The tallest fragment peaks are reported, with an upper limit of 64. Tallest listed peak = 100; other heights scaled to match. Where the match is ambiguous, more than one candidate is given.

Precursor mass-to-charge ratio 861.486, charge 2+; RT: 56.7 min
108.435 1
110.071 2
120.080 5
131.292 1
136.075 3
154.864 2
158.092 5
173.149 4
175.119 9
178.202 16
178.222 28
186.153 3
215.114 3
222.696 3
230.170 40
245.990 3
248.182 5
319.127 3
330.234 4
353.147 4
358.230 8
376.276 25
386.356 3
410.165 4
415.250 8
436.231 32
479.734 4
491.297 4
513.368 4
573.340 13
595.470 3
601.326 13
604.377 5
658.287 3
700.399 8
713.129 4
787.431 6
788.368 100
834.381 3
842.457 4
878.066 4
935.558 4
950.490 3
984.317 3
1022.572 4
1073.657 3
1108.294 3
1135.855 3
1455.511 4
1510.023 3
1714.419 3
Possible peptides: {"[TMT6plex]-QGWVSPAYLDK[TMT6plex]": "99%"}
Chemical formula: C75[13C]8H126N16[15N]2O21
Theoretical neutral mass: 1720.9554 Da
Explained intensity: 31%
Cleavages seen: 7 of 10
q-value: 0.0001
Taxon: Mus musculus
Stretches of unproven order: P6-L9
Matched peaks: 136.075: Y immonium, 230.170: tag ion, 330.234: a1, 358.230: b1, 376.276: y1, 415.250: b2, 491.297: y2, 573.340: a3, 601.326: b3, 700.399: b4, 787.431: b5, 1022.572: y7

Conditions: The sample material stems from Mus musculus. Proteins were cut into peptides with trypsin. Run on LTQ Orbitrap Elite, fragmented with HCD.